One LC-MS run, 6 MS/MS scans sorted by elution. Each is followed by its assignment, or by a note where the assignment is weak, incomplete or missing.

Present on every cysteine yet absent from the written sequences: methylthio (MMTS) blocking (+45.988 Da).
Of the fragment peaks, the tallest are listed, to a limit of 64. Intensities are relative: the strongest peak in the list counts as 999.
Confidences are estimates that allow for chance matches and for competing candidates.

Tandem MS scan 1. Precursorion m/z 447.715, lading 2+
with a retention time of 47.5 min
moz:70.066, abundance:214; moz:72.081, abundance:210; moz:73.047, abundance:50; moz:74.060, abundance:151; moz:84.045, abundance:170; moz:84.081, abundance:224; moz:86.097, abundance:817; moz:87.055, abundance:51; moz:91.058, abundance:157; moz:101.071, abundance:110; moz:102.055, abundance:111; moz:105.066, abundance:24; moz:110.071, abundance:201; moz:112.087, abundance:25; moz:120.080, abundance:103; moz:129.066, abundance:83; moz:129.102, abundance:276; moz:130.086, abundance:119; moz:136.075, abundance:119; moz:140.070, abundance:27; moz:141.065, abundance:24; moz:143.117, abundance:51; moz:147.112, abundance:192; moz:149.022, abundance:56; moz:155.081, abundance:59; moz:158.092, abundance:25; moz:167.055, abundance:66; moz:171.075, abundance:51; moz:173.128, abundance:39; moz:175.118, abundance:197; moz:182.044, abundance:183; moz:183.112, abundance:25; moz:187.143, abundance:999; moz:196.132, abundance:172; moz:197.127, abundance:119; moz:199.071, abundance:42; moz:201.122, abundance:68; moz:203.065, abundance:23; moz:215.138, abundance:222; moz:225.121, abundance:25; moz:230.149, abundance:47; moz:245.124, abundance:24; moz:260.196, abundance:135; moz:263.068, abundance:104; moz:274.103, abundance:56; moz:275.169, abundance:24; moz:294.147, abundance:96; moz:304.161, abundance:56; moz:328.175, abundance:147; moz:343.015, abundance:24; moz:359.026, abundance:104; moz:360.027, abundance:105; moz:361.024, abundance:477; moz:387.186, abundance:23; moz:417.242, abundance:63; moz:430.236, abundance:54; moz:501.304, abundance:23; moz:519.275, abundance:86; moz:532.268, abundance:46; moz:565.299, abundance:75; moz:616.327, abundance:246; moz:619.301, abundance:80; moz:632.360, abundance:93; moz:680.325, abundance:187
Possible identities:
* DM[Oxidation]LSGDLK | 65%
Precursor neutral mass: 893.415 Da
Ions assigned: Imm-K-17 = 84.08; Imm-L/I = 86.10; y1-18 = 129.10; y1-17 = 130.09; y1 = 147.11; b2-64 = 199.07; y2 = 260.20; b2 = 263.07; y5 = 519.28; y6 = 632.36

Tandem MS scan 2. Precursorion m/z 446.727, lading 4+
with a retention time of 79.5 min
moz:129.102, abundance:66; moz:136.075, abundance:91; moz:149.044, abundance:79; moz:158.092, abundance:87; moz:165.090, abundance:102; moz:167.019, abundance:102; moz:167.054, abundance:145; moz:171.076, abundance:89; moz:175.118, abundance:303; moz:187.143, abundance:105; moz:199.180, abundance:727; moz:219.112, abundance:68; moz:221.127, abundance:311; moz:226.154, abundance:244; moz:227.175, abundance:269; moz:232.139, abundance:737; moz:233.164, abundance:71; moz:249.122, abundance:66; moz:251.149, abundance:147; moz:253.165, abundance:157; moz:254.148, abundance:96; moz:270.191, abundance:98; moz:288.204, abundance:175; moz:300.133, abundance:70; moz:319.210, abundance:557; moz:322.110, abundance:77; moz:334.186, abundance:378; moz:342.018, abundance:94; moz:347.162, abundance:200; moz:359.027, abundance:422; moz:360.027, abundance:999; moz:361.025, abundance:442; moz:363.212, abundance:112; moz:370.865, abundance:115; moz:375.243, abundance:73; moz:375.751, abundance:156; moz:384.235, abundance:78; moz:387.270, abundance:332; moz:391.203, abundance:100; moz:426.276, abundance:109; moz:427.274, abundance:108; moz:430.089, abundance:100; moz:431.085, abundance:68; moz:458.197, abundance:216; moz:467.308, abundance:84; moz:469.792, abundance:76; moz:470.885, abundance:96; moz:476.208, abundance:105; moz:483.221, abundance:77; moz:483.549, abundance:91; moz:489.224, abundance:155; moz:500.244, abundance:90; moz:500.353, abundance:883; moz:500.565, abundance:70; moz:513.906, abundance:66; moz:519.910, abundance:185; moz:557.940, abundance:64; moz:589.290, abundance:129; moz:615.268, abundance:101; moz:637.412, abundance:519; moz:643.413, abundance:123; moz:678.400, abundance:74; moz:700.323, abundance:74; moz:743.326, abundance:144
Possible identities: not identified
Precursor neutral mass: 1782.879 Da

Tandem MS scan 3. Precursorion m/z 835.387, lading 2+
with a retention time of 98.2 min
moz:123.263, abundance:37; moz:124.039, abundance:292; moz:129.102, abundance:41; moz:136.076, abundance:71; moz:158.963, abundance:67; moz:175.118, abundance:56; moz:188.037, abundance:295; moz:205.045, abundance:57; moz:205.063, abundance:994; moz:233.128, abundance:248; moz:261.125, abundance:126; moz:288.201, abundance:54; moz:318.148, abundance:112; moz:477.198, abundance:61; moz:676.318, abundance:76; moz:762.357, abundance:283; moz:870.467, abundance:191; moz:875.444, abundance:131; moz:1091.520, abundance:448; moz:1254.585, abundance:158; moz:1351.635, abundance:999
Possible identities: unknown
Precursor neutral mass: 1668.759 Da
A peptide near this m/z would explain some peaks: GM[Oxidation]IPYSEISEEEIR (2+), giving y1 = 175.12; b2 = 205.06; y2 = 288.20; b3 = 318.15; y7 = 875.44; y9 = 1091.52; y10 = 1254.59; y11 = 1351.64

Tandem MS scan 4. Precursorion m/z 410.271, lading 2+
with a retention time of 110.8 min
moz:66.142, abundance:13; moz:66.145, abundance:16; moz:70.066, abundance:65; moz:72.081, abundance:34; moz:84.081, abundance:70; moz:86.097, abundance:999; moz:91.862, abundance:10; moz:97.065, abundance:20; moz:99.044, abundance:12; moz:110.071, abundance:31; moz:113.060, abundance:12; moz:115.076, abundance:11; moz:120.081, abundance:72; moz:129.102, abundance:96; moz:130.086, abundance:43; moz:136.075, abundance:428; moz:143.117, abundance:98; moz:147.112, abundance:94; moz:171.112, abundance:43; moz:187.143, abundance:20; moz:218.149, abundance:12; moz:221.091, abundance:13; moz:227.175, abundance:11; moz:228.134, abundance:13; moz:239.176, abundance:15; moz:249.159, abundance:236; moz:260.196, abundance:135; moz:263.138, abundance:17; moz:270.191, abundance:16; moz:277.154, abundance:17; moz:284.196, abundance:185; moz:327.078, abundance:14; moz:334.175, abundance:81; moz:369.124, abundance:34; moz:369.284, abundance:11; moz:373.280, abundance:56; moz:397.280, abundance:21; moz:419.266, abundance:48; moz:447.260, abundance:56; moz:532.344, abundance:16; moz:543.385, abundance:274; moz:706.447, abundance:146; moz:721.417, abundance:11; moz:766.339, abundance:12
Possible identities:
* LYGLLLK | 90%
Molecular formula: C41H70N8O9 | Precursor neutral mass: 818.527 Da | Order not fixed by the main ion series: none
Ions assigned: Imm-K-17 = 84.08; Imm-L/I = 86.10; y1-18 = 129.10; y1-17 = 130.09; Imm-Y = 136.08; int GL-28 = 143.12; y1 = 147.11; int GL = 171.11; int YG = 221.09; int LL = 227.18; a2 = 249.16; y2 = 260.20; b2 = 277.15; int GLL = 284.20; b3 = 334.18; y3 = 373.28; int GLLL = 397.28; a4 = 419.27; b4 = 447.26; y5 = 543.39; y6 = 706.45

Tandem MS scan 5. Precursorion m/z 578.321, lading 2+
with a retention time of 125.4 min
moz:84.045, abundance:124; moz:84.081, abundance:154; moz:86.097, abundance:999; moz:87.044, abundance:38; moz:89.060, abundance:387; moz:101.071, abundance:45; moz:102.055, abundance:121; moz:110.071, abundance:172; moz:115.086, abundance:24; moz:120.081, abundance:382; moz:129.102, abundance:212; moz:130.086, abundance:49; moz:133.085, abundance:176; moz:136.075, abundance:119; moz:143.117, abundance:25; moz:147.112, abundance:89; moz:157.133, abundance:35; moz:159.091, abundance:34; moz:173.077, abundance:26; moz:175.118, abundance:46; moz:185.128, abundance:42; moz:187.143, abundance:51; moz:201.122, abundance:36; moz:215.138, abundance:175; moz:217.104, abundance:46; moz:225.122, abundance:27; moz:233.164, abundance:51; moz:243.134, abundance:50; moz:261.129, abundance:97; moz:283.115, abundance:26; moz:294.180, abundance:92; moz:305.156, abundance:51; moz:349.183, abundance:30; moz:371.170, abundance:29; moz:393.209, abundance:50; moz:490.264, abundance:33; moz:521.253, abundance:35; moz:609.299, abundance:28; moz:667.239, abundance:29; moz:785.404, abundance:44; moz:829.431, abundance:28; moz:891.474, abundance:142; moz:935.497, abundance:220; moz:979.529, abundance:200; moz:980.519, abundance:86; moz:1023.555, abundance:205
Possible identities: no reliable match
Precursor neutral mass: 1154.627 Da

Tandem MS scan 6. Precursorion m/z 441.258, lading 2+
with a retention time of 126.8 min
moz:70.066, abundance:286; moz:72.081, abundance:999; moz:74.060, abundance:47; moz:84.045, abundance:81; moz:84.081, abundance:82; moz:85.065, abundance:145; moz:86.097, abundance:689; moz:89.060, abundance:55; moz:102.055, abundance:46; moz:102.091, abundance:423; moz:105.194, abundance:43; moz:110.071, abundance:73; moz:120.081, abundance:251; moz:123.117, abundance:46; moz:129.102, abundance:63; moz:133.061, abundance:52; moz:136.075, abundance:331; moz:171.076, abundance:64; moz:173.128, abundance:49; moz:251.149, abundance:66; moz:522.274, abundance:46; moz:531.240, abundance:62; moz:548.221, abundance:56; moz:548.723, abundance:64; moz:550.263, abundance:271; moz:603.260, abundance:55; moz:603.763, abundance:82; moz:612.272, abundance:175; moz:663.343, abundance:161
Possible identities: no reliable match
Precursor neutral mass: 880.501 Da

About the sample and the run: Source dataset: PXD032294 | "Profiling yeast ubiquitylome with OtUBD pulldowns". Sample species: Saccharomyces cerevisiae. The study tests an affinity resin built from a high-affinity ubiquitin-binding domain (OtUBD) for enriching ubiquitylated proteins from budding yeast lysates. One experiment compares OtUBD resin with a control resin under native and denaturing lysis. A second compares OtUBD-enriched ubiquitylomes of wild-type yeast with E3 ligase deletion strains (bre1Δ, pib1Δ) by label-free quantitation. Yeast grown in YPD to mid-log phase and lysed by cryogrinding with NEM. Lysate was native or urea-denatured, then pulled down with OtUBD or control resin and eluted with glycine pH 2.5. Proteins were MMTS-alkylated, trypsin-digested and analysed by LC-MS/MS on a Q Exactive. Experimental condition: material: whole cell lysate, affinity pulldown eluate; medium: YPD; time: mid-exponential phase. Protein cleavage by trypsin. Tandem mass spectra were obtained on Q Exactive.